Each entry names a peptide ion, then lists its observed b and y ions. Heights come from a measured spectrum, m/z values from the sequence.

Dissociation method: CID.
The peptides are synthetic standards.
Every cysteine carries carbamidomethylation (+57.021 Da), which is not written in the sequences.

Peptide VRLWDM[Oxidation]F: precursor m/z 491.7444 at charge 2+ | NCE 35
166.09 <38> "y1"
256.18 <38> "b2"
313.12 <36> "y2"
369.26 <21> "b3"
409.20 <87> "b6^2"
428.15 <47> "y3"
442.21 <6> "y6^2"
555.34 <53> "b4"
614.23 <13> "y4"
670.37 <53> "b5"
727.31 <55> "y5"
817.40 <100> "b6"

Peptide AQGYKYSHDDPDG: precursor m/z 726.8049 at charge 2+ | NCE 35
257.12 <4> "b3"
288.12 <45> "y3"
328.12 <2> "y6^2"
403.15 <18> "y4"
420.19 <5> "b4"
468.22 <1> "b8^2"
548.28 <3> "b5"
583.25 <48> "b10^2"
627.26 <18> "y11^2"
631.78 <7> "b11^2"
655.23 <9> "y6"
689.29 <64> "b12^2"
691.29 <5> "y12^2"
711.35 <8> "b6"
742.26 <10> "y7"
798.38 <7> "b7"
905.33 <16> "y8"
935.44 <21> "b8"
1033.42 <10> "y9"
1050.46 <26> "b9"
1165.49 <100> "b10"
1196.49 <2> "y10"
1253.51 <17> "y11"

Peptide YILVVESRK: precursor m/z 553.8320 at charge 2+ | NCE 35
277.15 <54> "b2"
303.21 <2> "y2"
309.68 <5> "y5^2"
359.22 <4> "y6^2"
390.25 <66> "y3"
415.76 <86> "y7^2"
472.30 <11> "y8^2"
480.78 <2> "b8^2"
489.31 <21> "b4"
519.29 <40> "y4"
588.38 <5> "b5"
618.36 <100> "y5"
717.43 <64> "y6"
830.51 <77> "y7"
960.55 <9> "b8"

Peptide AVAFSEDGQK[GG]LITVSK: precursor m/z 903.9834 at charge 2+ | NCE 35
333.21 <19> "y3"
389.22 <9> "b4"
434.26 <100> "y4"
476.25 <5> "b5"
544.33 <5> "y9^2"
547.34 <41> "y5"
574.27 <1> "b10^2"
601.84 <6> "y10^2"
605.29 <6> "b6"
630.81 <4> "b11^2"
660.43 <43> "y6"
666.36 <7> "y11^2"
687.36 <4> "b12^2"
709.88 <34> "y12^2"
720.32 <28> "b7"
737.88 <9> "b13^2"
777.34 <4> "b8"
783.41 <79> "y13^2"
787.41 <5> "b14^2"
818.93 <93> "y14^2"
830.93 <9> "b15^2"
868.46 <10> "y15^2"
905.40 <1> "b9"
1030.63 <12> "y8"
1087.65 <87> "y9"
1147.54 <18> "b10"
1202.67 <52> "y10"
1260.62 <25> "b11"
1331.72 <24> "y11"
1373.71 <74> "b12"
1418.75 <56> "y12"
1474.75 <14> "b13"
1565.82 <6> "y13"
1573.82 <38> "b14"
1636.85 <2> "y14"
1660.85 <6> "b15"

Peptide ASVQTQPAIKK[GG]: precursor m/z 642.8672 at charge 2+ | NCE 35
258.14 <3> "b3"
261.16 <13> "y1"
386.20 <9> "b4"
389.25 <44> "y2"
450.27 <2> "y7^2"
487.25 <5> "b5"
502.33 <7> "y3"
512.79 <2> "b10^2"
514.30 <11> "y8^2"
563.83 <13> "y9^2"
573.37 <5> "y4"
607.35 <4> "y10^2"
615.31 <43> "b6"
670.42 <100> "y5"
783.40 <5> "b8"
798.48 <9> "y6"
896.48 <20> "b9"
899.53 <17> "y7"
1024.58 <6> "b10"
1027.59 <5> "y8"

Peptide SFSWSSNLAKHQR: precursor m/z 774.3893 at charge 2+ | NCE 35
235.11 <4> "b2"
303.18 <22> "y2"
322.14 <8> "b3"
433.75 <2> "y7^2"
440.24 <100> "y3"
477.27 <4> "y8^2"
508.22 <3> "b4"
520.78 <8> "y9^2"
554.77 <2> "b10^2"
568.33 <48> "y4"
595.25 <4> "b5"
613.82 <11> "y10^2"
623.30 <4> "b11^2"
639.37 <54> "y5"
657.34 <80> "y11^2"
682.28 <6> "b6"
687.33 <4> "b12^2"
730.87 <9> "y12^2"
752.45 <32> "y6"
796.33 <1> "b7"
866.50 <15> "y7"
909.41 <9> "b8"
953.53 <25> "y8"
980.45 <7> "b9"
1040.56 <32> "y9"
1108.54 <3> "b10"
1313.67 <2> "y11"
1373.66 <3> "b12"

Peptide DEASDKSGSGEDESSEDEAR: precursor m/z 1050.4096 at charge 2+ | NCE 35
316.11 <2> "b3"
375.20 <18> "y3"
403.15 <2> "b4"
490.23 <10> "y4"
518.17 <5> "b5"
619.27 <4> "y5"
646.27 <4> "b6"
697.76 <5> "b14^2"
706.30 <12> "y6"
727.78 <2> "y14^2"
733.30 <15> "b7"
790.32 <4> "b8"
791.83 <79> "y15^2"
793.33 <34> "y7"
849.34 <11> "y16^2"
863.31 <2> "b17^2"
877.35 <5> "b9"
892.86 <25> "y17^2"
922.37 <64> "y8"
928.37 <60> "y18^2"
934.37 <4> "b10"
992.90 <100> "y19^2"
1037.40 <23> "y9"
1063.42 <7> "b11"
1166.44 <7> "y10"
1178.44 <36> "b12"
1223.47 <34> "y11"
1307.49 <9> "b13"
1310.50 <19> "y12"
1367.52 <63> "y13"
1394.52 <2> "b14"
1454.55 <82> "y14"
1481.55 <2> "b15"
1582.65 <6> "y15"
1610.59 <7> "b16"
1697.67 <3> "y16"
1725.62 <16> "b17"
1784.71 <2> "y17"
1854.66 <7> "b18"
1855.74 <3> "y18"
1925.70 <2> "b19"

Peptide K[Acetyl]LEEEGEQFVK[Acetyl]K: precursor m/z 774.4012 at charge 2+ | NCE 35
284.20 <23> "b2"
317.22 <42> "y2"
410.73 <3> "y6^2"
413.24 <26> "b3"
416.29 <21> "y3"
429.20 <7> "b7^2"
439.24 <3> "y7^2"
493.23 <1> "b8^2"
503.76 <2> "y8^2"
542.28 <17> "b4"
563.36 <33> "y4"
566.76 <5> "b9^2"
568.29 <28> "y9^2"
616.30 <5> "b10^2"
632.81 <3> "y10^2"
671.32 <31> "b5"
689.35 <13> "y11^2"
691.41 <28> "y5"
701.35 <14> "b11^2"
728.35 <11> "b6"
820.46 <11> "y6"
857.39 <12> "b7"
877.48 <76> "y7"
985.45 <24> "b8"
1006.52 <51> "y8"
1132.52 <20> "b9"
1135.56 <46> "y9"
1231.58 <40> "b10"
1264.61 <100> "y10"
1377.69 <4> "y11"
1401.69 <41> "b11"

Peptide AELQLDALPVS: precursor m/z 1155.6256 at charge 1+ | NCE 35
555.31 <2> "b5"
670.34 <4> "b6"
741.38 <14> "b7"
854.46 <100> "b8"
951.51 <2> "b9"
1050.58 <23> "b10"